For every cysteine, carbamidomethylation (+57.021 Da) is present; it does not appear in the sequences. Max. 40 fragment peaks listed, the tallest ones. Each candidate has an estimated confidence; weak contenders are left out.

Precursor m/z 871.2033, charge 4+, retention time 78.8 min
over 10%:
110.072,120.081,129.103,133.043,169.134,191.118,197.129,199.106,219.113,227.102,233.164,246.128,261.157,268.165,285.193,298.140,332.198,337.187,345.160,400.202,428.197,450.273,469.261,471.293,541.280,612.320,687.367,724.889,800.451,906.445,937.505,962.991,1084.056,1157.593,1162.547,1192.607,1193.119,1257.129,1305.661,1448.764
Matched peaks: 110.072 imm(H) | 120.081 imm(F) | 129.103 y1-H2O | 133.043 imm(C(cam)) | 169.134 a2 | 191.118 int. AF-CO | 197.129 b2 | 199.106 int. PE-CO | 219.113 int. AF | 227.102 int. PE | 261.157 y3 | 268.165 b3 | 298.140 int. PEA | 332.198 int. LAF | 345.160 int. ACL | 400.202 a4 | 428.197 b4 | 469.261 y9^2 | 471.293 y5 | 541.280 b5 | 612.320 b6 | 687.367 y7 | 724.889 y14^2 | 800.451 y8 | 937.505 y9 | 1192.607 y22^2 | 1193.119 y22^2 iso1 | 1257.129 y23^2 | 1305.661 y24^2 | 1448.764 y14
Call: (+26.02)-LGACLAFLPEAFDFIARDPAETLHLSEPLGGK (40%) or another sequence or form (60%)

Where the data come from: This sample is of Homo sapiens origin. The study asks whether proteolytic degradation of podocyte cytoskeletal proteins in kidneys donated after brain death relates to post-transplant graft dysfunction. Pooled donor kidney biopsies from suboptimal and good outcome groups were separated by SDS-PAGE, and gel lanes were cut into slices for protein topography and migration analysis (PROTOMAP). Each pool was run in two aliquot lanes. Recorded for this sample: run type: fraction series; material: kidney cortex biopsy, pooled; fraction: gel slice 17. Protease: trypsin. The instrument used was Q Exactive HF.